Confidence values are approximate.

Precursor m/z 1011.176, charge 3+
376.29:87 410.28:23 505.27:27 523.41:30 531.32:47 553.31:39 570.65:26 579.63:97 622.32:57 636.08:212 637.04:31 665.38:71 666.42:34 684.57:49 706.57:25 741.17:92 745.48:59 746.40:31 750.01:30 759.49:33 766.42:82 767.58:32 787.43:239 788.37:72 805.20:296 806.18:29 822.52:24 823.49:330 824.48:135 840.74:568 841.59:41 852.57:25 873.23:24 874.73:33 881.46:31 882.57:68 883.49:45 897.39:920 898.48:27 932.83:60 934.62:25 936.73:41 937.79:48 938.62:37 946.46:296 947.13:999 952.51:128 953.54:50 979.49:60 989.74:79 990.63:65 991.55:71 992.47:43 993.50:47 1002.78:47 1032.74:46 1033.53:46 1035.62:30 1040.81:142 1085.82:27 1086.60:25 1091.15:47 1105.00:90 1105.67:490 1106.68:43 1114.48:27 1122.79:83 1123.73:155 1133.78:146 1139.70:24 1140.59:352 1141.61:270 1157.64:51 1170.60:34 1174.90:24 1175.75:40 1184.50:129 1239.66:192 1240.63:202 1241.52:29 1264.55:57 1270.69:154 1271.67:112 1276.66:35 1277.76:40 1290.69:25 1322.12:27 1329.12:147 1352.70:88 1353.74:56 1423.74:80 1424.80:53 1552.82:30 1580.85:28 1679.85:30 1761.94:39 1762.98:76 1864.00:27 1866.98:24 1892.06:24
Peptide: [TMT6plex]-C[Carbamidomethyl]YPHPGSELPLQALVMGEGTC[Carbamidomethyl]EK[TMT6plex] [0.99]
Modifications: a TMT 6/10/11-plex tag on the N-terminus, carbamidomethylation on C1, carbamidomethylation on C21 and a TMT 6/10/11-plex tag on K23
Explained intensity: 61%
Source protein: Insulin-like growth factor-binding protein 2 (IGFBP2, P18065)
Species: Homo sapiens
Residues the ladder does not order: C1-Y2, P3-H4, P5-S7, P10-L11, M16-G17, C21-E22
Fragment assignments:
m/z 376.29: y1
m/z 553.31: b2
m/z 579.63: b8(2+)
m/z 622.32: a3
m/z 636.08: b9(2+)
m/z 665.38: y3
m/z 666.42: y3 M+1
m/z 741.17: b11(2+)
m/z 759.49: a4
m/z 766.42: y4
m/z 767.58: y4 M+1
m/z 787.43: b4
m/z 788.37: b4 M+1
m/z 805.20: b12(2+)
m/z 823.49: y5
m/z 824.48: y5 M+1
m/z 840.74: b13(2+)
m/z 897.39: b14(2+)
m/z 946.46: b15(2+)
m/z 952.51: y6
m/z 953.54: y6 M+1
m/z 991.55: y7-H2O
m/z 1002.78: y16(2+)
m/z 1040.81: b17(2+)
m/z 1105.00: b18(2+)
m/z 1133.78: b19(2+)
m/z 1140.59: y8
m/z 1141.61: y8 M+1
m/z 1157.64: b8
m/z 1184.50: b20(2+)
m/z 1239.66: y9
m/z 1270.69: b9
m/z 1271.67: b9 M+1
m/z 1329.12: b22(2+)
m/z 1352.70: y10
m/z 1353.74: y10 M+1
m/z 1423.74: y11
m/z 1424.80: y11 M+1
m/z 1679.85: b13
m/z 1761.94: y14
m/z 1892.06: b15

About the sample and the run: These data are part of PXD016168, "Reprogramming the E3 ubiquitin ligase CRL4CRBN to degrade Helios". Sample organism: Homo sapiens. Experimental condition: run type: fraction series; strain: Jurkat; material: cells; health: T-cell acute lymphoblastic leukemia cell line; time: 4 hours; tmt channels: vehicle (DMSO) x3, ALV1 1 µM, ALV2 1 µM; fraction: 15. The protein sample was treated with trypsin for digestion. Mass spectrometer Orbitrap Fusion Lumos, fragmentation CID. The fragment scans are low resolution (about ±0.5 m/z).